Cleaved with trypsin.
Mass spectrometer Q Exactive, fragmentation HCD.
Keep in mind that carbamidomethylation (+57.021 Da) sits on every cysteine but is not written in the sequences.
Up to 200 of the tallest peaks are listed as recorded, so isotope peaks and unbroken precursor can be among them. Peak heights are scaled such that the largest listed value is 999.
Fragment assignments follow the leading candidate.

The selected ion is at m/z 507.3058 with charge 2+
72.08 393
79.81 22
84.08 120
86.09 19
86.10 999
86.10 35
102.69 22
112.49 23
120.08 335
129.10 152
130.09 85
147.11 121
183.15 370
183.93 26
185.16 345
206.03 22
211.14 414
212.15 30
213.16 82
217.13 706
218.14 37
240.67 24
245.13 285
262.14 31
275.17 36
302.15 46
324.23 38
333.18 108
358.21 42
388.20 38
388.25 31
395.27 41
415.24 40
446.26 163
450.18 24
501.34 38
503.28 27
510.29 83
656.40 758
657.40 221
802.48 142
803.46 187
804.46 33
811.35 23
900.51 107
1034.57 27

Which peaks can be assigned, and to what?
84.08 K-NH3 immonium, 86.10 L/I immonium, 120.08 F immonium, 129.10 y1-H2O, 130.09 y1-NH3, 147.11 y1, 183.15 a2, 211.14 b2, 212.15 b2 isotope, 217.13 int(PF-CO), 218.14 int(PF-CO) isotope, 245.13 int(PF), 262.14 y2, 324.23 int(PII), 333.18 y3, 358.21 b3, 395.27 int(PIIA), 446.26 y4, 510.29 int(PIIAD), 656.40 y6, 657.40 y6 isotope, 803.46 y7, 804.46 y7 isotope, 900.51 y8

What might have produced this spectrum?
LPFPIIADK, confident

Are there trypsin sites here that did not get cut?
Zero missed sites.

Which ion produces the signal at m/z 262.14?
Peak at m/z 262.14, assigned y2: the last 2 residues (DK), charge 1+.

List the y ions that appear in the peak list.
y1, y2, y3, y4, y6, y7 and y8.